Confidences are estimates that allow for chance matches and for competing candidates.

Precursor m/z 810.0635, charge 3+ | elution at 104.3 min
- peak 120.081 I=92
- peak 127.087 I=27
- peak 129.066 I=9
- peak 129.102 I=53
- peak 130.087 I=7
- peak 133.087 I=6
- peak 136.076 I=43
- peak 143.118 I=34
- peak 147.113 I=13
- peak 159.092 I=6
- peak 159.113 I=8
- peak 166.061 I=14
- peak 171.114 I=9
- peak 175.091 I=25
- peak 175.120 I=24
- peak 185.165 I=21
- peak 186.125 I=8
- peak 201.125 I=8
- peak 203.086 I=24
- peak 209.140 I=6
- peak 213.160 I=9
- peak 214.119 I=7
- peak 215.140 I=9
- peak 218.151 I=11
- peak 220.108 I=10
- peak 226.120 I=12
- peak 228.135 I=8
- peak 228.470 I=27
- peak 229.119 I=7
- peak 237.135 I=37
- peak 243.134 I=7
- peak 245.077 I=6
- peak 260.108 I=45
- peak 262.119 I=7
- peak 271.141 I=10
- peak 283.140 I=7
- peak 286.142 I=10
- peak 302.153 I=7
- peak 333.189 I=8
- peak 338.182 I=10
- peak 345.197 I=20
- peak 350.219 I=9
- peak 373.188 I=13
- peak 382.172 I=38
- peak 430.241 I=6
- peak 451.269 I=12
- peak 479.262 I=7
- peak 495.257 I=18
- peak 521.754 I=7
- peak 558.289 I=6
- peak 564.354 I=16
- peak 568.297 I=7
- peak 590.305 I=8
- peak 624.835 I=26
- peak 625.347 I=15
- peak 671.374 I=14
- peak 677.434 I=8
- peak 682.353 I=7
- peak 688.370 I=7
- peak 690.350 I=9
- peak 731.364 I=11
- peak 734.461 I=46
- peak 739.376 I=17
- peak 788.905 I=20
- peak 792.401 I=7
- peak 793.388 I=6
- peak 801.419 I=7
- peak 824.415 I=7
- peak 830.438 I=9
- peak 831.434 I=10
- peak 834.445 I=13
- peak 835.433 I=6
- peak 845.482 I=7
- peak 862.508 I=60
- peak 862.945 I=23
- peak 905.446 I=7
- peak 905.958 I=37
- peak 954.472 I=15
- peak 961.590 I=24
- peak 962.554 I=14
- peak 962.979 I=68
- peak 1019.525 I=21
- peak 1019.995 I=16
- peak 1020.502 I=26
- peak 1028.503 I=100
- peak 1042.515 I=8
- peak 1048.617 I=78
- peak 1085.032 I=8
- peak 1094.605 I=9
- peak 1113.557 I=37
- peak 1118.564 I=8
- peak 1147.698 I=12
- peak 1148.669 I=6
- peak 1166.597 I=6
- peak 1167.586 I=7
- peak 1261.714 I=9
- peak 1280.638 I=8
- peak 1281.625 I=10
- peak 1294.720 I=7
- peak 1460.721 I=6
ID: AMGIMNSFVNDIFERIAGEASR
Confidence: 0.99
Next best: n/a
Elemental formula: C104H166N30O33S2 | Explained intensity: 38% | Observed mass: 2427.169 Da | Stretches of unproven order: A1-M2, S7-F8, F13-E14, R15-E19, A20-S21
Identified fragments: 120.081 (imm(F)); 175.091 (a2+); 175.120 (y1+); 203.086 (b2+); 260.108 (b3+); 302.153 (int. MGI); 333.189 (y3+); 345.197 (a4+); 373.188 (b4+); 430.241 (y8++); 568.297 (y10++); 624.835 (y11++); 682.353 (y12++); 739.376 (y13++); 788.905 (y14++); 905.958 (y16++); 954.472 (y17-NH3++); 962.979 (y17++); 1019.995 (y18-NH3++); 1020.502 (y18-NH3++ 13C); 1028.503 (y18++); 1085.032 (y19++); 1113.557 (y20++); 1118.564 (y10-NH3+); 1460.721 (y13-NH3+)
Probably co-isolated: SDGIKGLYQGFNVSVQGIIIYR [z=3] - 338.182 (y2+); 451.269 (y3+); 558.289 (b6+); 564.354 (y4+); 671.374 (b7+); 677.434 (y5+); 734.461 (y6+); 961.590 (y8+); 1048.617 (y9+)

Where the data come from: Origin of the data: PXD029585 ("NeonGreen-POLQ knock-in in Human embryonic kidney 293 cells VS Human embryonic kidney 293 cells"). The sample was obtained from Homo sapiens. The sample: strain: HEK-293T; material: nuclear extract; extract: mNeonGreen-Trap immunoprecipitation. Proteins were subjected to digestion with trypsin. These are HCD spectra acquired on Orbitrap Exploris 480.